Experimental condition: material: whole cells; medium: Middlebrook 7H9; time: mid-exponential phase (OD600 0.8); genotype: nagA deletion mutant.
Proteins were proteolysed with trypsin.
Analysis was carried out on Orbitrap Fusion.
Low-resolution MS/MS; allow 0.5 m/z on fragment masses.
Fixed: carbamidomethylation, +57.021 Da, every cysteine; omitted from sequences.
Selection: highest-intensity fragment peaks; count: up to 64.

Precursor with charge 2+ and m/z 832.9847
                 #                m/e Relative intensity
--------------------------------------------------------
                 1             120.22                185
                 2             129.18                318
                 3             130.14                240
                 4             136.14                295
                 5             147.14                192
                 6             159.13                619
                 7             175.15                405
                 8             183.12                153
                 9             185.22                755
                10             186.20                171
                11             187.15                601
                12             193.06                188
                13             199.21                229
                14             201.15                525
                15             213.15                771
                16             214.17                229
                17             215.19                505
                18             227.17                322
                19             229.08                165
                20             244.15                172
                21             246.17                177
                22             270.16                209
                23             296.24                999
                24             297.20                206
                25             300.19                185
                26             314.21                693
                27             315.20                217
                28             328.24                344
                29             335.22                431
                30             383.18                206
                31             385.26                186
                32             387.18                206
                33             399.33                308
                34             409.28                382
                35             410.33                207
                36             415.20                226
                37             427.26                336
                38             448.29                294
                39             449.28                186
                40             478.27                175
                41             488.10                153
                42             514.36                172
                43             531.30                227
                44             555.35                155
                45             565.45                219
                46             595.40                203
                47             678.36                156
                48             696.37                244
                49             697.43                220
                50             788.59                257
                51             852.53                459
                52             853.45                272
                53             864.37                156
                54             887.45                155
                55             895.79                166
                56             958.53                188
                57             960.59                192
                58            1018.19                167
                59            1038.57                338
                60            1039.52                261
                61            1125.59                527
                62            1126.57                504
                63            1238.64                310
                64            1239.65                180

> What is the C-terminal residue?
Lysine (K).

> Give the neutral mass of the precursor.
Taking the proton mass 1.00728 off the m/z and then multiplying by 2 gives 1663.955 Da.

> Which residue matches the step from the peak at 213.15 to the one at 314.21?
gap=101.06; residue=threonine (T); residue mass=101.05

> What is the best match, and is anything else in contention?
IVTLLSWGVTFLSTK
Est. probability: 99%

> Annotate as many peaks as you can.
{"120.22": "immonium F", "129.18": "y1-H2O", "147.14": "y1", "159.13": "immonium W", "185.22": "a2", "213.15": "b2", "296.24": "b3-H2O", "314.21": "b3", "335.22": "y3", "399.33": "a4", "409.28": "b4-H2O", "427.26": "b4", "448.29": "y4", "595.40": "y5", "678.36": "y6-H2O", "696.37": "y6", "852.53": "y8", "853.45": "y8 isotope", "1038.57": "y9", "1039.52": "y9 isotope", "1125.59": "y10", "1238.64": "y11", "1239.65": "y11 isotope"}

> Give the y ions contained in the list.
y1, y3, y4, y5, y6, y8, y9, y10 and y11.

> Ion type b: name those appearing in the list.
b2, b3 and b4.